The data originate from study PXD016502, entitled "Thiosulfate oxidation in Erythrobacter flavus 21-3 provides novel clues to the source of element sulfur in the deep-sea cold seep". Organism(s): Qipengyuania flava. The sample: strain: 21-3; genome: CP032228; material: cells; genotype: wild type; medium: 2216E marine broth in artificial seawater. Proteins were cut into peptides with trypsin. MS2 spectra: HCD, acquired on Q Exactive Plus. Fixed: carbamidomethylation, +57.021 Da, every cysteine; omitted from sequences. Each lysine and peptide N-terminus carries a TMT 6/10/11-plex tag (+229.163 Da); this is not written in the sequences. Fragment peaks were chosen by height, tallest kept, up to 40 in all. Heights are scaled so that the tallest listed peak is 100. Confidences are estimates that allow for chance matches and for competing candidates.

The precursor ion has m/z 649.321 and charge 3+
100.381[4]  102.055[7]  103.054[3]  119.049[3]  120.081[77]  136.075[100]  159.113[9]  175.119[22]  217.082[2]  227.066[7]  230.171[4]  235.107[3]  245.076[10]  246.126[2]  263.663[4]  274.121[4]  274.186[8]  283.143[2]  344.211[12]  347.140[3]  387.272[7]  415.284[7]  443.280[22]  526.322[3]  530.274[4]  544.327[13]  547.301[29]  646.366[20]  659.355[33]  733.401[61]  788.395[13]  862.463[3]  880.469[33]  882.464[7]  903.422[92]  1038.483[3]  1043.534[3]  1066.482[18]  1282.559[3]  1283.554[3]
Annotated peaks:
102.055 → E immonium
120.081 → F immonium
136.075 → Y immonium
175.119 → y1
217.082 → internal TD
227.066 → internal DE-H2O
230.171 → tag ion
235.107 → internal FS
245.076 → internal DE
246.126 → internal CL-CO
274.121 → internal CL
274.186 → y2
344.211 → b1
347.140 → internal SVC
387.272 → y3
415.284 → a2
443.280 → b2
526.322 → b3-H2O
530.274 → y4-NH3
544.327 → b3
547.301 → y4
646.366 → y5
659.355 → b4
733.401 → y6
788.395 → b5
862.463 → y7-H2O
880.469 → y7
903.422 → b6
1043.534 → y8
1066.482 → b7
1283.554 → b9-NH3
Proposed sequence: NVTDEDYFSVCLVR
P(correct): 99%
Modifications: only the fixed ones
Molecular formula: C82[13C]4H133N20[15N]O28S
Calculated mass: 1944.9454 Da
Bond coverage: 13 of 13
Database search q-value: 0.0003
Observed mass: 1944.941 Da
Order taken from the database: none